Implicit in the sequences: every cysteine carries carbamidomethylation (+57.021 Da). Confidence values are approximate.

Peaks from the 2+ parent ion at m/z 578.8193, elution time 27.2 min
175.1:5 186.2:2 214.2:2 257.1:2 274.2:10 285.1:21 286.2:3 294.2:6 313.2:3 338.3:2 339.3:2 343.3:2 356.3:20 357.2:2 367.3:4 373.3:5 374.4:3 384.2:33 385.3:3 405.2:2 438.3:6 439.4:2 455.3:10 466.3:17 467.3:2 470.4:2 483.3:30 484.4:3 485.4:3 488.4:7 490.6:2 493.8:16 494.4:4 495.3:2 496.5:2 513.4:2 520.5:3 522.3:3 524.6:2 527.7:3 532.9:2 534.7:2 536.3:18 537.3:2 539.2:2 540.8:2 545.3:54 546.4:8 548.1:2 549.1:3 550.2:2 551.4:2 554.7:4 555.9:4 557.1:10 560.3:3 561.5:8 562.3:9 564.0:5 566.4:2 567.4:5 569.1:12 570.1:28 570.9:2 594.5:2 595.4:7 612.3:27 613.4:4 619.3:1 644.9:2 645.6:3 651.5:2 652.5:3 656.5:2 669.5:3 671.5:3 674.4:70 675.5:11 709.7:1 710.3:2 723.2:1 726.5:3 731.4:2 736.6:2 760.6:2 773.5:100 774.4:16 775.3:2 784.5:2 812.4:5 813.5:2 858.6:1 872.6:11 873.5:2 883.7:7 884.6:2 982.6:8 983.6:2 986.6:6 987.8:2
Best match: GLNVVEGDVVR
Posterior probability: 0.99
Formula: C49H85N15O17 | Monoisotopic mass: 1155.6248 Da | Share of listed intensity explained: 72% | Protein match: TRUD domain-containing protein (Tb11.02.3800, Q385G9) | Species: Trypanosoma brucei
Fragment assignments: 175.1 -> y(1) | 274.2 -> y(2) | 285.1 -> b(3) | 356.3 -> a(4) or y(3)-NH3 | 367.3 -> b(4)-NH3 | 373.3 -> y(3) | 384.2 -> b(4) | 385.3 -> b(4)+i | 455.3 -> a(5) | 466.3 -> b(5)-NH3 | 467.3 -> b(5)-NH3+i | 483.3 -> b(5) | 484.4 -> b(5)+i | 488.4 -> y(4) | 493.8 -> y(9)^2 | 545.3 -> y(5) | 546.4 -> y(5)+i | 570.1 -> prec-H2O^2 | 594.5 -> b(6)-H2O | 595.4 -> b(6)-NH3 | 612.3 -> b(6) | 613.4 -> b(6)+i | 669.5 -> b(7) | 674.4 -> y(6) | 675.5 -> y(6)+i | 773.5 -> y(7) | 774.4 -> y(7)+i | 872.6 -> y(8) | 873.5 -> y(8)+i | 982.6 -> b(10) | 983.6 -> b(10)+i | 986.6 -> y(9) | 987.8 -> y(9)+i

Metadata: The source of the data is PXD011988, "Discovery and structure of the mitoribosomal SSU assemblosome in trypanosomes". The origin of the sample is Trypanosoma brucei brucei TREU927. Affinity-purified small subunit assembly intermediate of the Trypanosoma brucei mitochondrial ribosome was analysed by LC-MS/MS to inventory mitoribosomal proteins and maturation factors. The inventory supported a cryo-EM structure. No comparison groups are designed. The sample: strain: TREU927; material: affinity-purified mitoribosomal small subunit assembly intermediate. Protease used: trypsin. Instrument = LTQ Orbitrap Elite. Fragment masses are of low resolution, good to about 0.5 m/z.